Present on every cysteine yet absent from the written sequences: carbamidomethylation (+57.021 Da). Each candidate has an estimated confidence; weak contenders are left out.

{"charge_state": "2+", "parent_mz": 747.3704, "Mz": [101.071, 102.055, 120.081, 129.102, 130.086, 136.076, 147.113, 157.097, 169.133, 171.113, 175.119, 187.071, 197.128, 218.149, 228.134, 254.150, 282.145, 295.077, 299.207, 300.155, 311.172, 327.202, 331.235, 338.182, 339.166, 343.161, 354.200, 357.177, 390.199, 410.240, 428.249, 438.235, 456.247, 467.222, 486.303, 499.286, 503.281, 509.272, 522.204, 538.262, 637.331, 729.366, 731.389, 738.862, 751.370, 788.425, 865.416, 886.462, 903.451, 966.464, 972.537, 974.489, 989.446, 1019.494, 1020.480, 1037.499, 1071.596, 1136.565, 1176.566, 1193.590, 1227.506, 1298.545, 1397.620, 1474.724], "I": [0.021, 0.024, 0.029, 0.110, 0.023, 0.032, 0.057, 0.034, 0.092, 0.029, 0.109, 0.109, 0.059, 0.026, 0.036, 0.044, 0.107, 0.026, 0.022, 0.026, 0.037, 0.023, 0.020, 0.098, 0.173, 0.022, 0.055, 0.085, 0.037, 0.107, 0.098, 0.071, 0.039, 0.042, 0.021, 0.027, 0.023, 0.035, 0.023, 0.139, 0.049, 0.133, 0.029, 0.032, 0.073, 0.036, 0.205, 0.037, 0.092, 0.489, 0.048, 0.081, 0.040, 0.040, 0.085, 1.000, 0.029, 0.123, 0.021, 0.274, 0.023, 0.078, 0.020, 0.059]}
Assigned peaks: 175.119 (y1 +R), 338.182 (y2 +Y), 467.222 (y3 +E), 538.262 (y4 +A), 637.331 (y5 +V), 751.370 (y6 +N), 865.416 (y7 +N), 966.464 (y8 +T), 1037.499 (y9 +A), 1136.565 (y10 +V), 1193.590 (y11 +G), 187.071 (b2 +EG), 300.155 (b3 +L), 357.177 (b4 +G), 456.247 (b5 +V), 1019.494 (y9-H2O), 1020.480 (y9-NH3), 1176.566 (y11-NH3), 282.145 (b3-H2O), 339.166 (b4-H2O), 438.235 (b5-H2O), 509.272 (b6-H2O), 102.055 (a1), 428.249 (a5), 129.102 (internal GV-CO), 157.097 (internal GV), 171.113 (internal GL), 228.134 (internal GLG), 327.202 (internal GLGV), 136.076 (imm Y)
Interpretation: EGLGVATNNVAEYR at M+1
Reliability: fairly confident
Mods: none | Monoisotopic mass: 1491.7318 Da | Matched intensity: 71% | Bonds covered: 12 of 13 | Neutral mass: 1492.726 Da (M+1 peak) | Residues the ladder does not order: E1-G2

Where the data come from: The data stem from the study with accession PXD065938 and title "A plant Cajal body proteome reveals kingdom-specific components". The sample material stems from Nicotiana benthamiana. Proteins were cut into peptides with trypsin. Note that fragments of known charge are reported as if singly charged.